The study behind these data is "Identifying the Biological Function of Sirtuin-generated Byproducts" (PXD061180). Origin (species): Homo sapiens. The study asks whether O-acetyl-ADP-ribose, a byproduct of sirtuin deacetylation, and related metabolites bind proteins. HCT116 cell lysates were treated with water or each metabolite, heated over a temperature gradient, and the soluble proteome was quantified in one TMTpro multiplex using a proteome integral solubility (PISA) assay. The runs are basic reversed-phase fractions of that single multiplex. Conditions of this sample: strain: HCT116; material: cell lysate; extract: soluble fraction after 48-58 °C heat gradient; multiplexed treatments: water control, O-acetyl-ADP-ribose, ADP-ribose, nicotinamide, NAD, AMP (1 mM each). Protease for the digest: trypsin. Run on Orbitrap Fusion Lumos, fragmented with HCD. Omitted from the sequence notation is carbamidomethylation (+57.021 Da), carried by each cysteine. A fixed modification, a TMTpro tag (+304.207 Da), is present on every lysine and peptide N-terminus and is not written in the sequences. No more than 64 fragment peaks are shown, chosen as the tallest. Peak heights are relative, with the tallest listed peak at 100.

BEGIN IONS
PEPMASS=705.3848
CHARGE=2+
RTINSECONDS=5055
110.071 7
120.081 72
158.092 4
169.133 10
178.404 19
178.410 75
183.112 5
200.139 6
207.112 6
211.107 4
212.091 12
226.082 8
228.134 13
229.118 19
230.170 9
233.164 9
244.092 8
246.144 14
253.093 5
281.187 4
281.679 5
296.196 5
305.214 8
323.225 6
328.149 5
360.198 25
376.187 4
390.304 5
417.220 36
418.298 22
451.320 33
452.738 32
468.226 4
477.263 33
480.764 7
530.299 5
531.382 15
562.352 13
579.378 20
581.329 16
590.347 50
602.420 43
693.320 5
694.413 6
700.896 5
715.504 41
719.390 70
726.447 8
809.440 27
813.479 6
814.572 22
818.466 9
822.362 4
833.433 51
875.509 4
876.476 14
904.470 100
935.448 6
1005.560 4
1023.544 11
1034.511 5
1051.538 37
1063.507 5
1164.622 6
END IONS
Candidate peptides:
1. GDLENAFLNL (99%)
Modified residues: only the fixed ones | Precursor mass error: +2.0 ppm | Bonds covered: 7 of 9 | Measured neutral mass: 1408.755 Da | Specificity: one end was not made by the enzyme | Order taken from the database: G1-D2, N9-L10
Peaks accounted for:
120.081	immonium F
226.082	internal EN-H2O
228.134	y2-H2O
229.118	y2-NH3
244.092	internal EN
246.144	y2
305.214	intact tag
477.263	b2
562.352	a3
590.347	b3
719.390	b4
833.433	b5
876.476	a6
904.470	b6
1023.544	a7
1034.511	b7-NH3
1051.538	b7
1164.622	b8